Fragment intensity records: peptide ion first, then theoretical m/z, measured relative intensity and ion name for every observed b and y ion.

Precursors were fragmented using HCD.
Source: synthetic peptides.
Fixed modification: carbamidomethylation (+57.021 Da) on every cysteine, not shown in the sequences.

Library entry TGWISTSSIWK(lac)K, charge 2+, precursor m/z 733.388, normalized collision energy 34
147.11/30 (y1)
159.08/13 (b2)
345.16/85 (b3)
347.23/55 (y2)
533.31/56 (y3)
545.27/3 (b5)
646.39/9 (y4)
733.35/13 (b7)
733.42/61 (y5)
820.46/18 (y6)
921.50/23 (y7)
1008.54/100 (y8)
1121.62/45 (y9)

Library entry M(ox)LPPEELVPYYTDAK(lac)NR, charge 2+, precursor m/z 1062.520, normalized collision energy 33
175.12/7 (y1)
261.13/3 (b2)
289.16/1 (y2)
358.18/5 (b3)
560.32/14 (y4)
675.34/2 (y5)
776.39/3 (y6)
826.40/2 (b7)
925.47/2 (b8)
932.46/50 (y15²⁺)
939.45/3 (y7)
1102.52/4 (y8)
1199.57/100 (y9)
1298.64/14 (y10)
1411.72/8 (y11)
1540.76/5 (y12)
1669.81/2 (y13)
1766.86/9 (y14)
1863.91/5 (y15)

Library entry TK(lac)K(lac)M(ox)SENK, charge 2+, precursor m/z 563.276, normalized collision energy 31
147.11/53 (y1)
261.16/33 (y2)
302.17/77 (b2)
390.20/4 (y3)
412.69/12 (y6²⁺)
477.23/45 (y4)
502.29/17 (b3)
512.75/26 (y7²⁺)
624.27/30 (y5)
649.32/6 (b4)
824.38/100 (y6)
865.40/1 (b6)
979.44/1 (b7)
1024.50/11 (y7)

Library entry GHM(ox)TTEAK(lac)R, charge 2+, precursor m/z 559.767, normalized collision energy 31
175.12/9 (y1)
195.09/100 (b2)
222.09/1 (b4²⁺)
338.68/1 (y5²⁺)
342.12/12 (b3)
375.24/2 (y2)
389.21/1 (y6²⁺)
443.17/1 (b4)
446.27/10 (y3)
531.26/8 (y8²⁺)
544.22/1 (b5)
575.31/7 (y4)
673.26/1 (b6)
676.36/17 (y5)
744.30/1 (b7)
777.41/39 (y6)
924.45/32 (y7)

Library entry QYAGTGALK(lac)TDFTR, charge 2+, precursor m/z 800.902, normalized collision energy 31
175.12/32 (y1)
276.17/17 (y2)
292.13/43 (b2)
363.17/37 (b3)
420.19/10 (b4)
423.24/45 (y3)
476.76/4 (y7²⁺)
481.75/1 (b9²⁺)
512.28/2 (y8²⁺)
521.24/6 (b5)
532.27/2 (b10²⁺)
538.26/21 (y4)
540.79/1 (y9²⁺)
578.26/1 (b6)
589.79/1 (b11²⁺)
591.31/3 (y10²⁺)
619.82/2 (y11²⁺)
639.31/82 (y5)
649.29/1 (b7)
736.87/2 (y13²⁺)
762.38/3 (b8)
839.43/82 (y6)
952.51/71 (y7)
962.49/2 (b9)
1023.55/43 (y8)
1063.54/1 (b10)
1080.57/97 (y9)
1181.62/26 (y10)
1238.64/73 (y11)
1309.67/100 (y12)
1472.74/6 (y13)